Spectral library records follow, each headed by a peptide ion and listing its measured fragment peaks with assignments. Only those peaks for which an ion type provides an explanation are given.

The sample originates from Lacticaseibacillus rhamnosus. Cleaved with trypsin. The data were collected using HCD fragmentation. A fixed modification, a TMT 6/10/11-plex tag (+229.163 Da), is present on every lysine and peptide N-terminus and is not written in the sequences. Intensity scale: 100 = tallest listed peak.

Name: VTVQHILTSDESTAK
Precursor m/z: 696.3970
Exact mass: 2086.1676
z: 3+
mz	norm. int.	Ion
110.071	90	Imm-H
230.170	18	cleaved tag
376.275	23	y1+
397.740	100	b5++
447.313	21	y2+
454.282	65	b6++
510.823	22	b7++
529.355	14	b3+
548.358	15	y3+
635.392	20	y4+
657.414	84	b4+
764.434	20	y5+
794.471	24	b5+
879.464	13	y6+
966.500	20	y7+
1067.543	37	y8+
1180.624	27	y9+
END
Estimated confidence: firm

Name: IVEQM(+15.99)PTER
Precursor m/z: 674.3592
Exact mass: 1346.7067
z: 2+
mz	norm. int.	Ion
175.119	7	y1+
230.170	7	cleaved tag
315.259	4	a1+
343.255	6	b1+
442.324	3	b2+
485.236	2	y4-NH3+
502.261	2	y4+
543.370	1	a3+
571.366	4	b3+
642.361	100	precursor-CH4SO++
665.358	1	precursor-H2O++
665.853	2	precursor-NH3++
671.428	3	a4+
699.424	3	b4+
713.357	3	y6-CH4SO+
782.459	3	b5-CH4SO+
842.399	1	y7-CH4SO+
846.461	2	b5+
941.468	5	y8-CH4SO+
1005.462	1	y8+
END
Estimated confidence: firm

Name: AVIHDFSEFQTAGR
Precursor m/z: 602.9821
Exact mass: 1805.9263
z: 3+
mz	norm. int.	Ion
110.071	88	Imm-H
120.080	12	Imm-F
158.092	13	y1-NH3+
175.119	59	y1+
230.170	31	cleaved tag
253.092	10	internal HD
286.151	8	y3-NH3+
301.207	9	b1+
325.713	30	b4++
372.280	9	a2+
383.226	100	b5++
400.275	45	b2+
404.222	18	y4+
456.758	16	b6++
491.264	37	b7-H2O++
500.274	12	b7++
513.359	87	b3+
532.280	13	y5+
564.794	7	b8++
597.310	9	precursor-NH3+++
650.410	8	b4+
679.354	28	y6+
808.386	15	y7+
895.428	28	y8+
1042.487	26	y9+
1157.509	18	y10+
1158.513	19	y10+ 13C
END
Estimated confidence: firm